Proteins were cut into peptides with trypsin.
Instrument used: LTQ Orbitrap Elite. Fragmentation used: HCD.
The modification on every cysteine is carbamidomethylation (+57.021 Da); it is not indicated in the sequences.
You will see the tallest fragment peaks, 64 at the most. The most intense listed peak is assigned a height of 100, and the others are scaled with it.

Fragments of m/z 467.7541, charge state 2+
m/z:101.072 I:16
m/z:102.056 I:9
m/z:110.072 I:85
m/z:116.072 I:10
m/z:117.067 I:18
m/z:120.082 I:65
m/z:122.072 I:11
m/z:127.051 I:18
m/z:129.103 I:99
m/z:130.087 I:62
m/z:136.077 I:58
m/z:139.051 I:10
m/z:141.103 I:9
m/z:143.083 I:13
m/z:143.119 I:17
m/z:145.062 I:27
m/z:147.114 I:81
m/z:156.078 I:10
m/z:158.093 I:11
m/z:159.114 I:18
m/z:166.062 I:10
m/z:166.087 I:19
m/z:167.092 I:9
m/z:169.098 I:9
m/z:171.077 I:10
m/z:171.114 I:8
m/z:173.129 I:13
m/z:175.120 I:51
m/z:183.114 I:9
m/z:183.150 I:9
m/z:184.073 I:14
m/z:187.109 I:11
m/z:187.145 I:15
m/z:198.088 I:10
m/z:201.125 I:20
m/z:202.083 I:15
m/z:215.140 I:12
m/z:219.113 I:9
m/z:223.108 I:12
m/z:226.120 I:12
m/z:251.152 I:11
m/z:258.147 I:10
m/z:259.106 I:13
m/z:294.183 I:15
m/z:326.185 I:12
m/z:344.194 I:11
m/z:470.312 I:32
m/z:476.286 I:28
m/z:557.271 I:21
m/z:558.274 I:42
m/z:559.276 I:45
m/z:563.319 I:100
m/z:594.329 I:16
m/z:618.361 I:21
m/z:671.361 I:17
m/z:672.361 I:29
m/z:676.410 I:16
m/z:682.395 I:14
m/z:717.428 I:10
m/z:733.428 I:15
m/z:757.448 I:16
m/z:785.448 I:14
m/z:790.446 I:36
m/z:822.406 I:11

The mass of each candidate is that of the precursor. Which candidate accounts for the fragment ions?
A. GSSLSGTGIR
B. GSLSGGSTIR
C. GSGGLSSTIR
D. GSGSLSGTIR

Pick C, GSGGLSSTIR. Tally of matched b and y ions: 3 for A, 5 for B, 9 for C and 5 for D.

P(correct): 99%
Explained peaks:
175.120 y1
476.286 y4
563.319 y5
676.410 y6
733.428 y7
790.446 y8
145.062 b2
202.083 b3
259.106 b4
158.093 y1-NH3
127.051 b2-H2O
184.073 b3-H2O
117.067 a2
258.147 int. GLS